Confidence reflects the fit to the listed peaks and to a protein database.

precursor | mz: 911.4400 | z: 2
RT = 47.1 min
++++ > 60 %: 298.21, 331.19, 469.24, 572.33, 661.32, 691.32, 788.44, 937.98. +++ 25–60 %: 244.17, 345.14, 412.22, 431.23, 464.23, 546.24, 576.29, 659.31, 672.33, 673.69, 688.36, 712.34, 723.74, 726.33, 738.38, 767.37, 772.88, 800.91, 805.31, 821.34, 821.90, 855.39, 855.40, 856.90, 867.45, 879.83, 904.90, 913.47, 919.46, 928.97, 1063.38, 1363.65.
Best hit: ILADYDSEEVDLTNPK - about even, 40%; alternatively anything else - about even, 60%
Measured neutral mass: 1820.865 Da
Peak assignments:
  244.17 y2
  298.21 b3
  572.33 y5
  576.29 b5
  691.32 b6

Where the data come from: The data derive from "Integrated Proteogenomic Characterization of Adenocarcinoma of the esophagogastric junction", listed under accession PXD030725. The sample was sourced from Homo sapiens. Sample conditions: material: esophagogastric junction tissue. The peptides result from digestion with trypsin. The mass spectrometer was autoflex.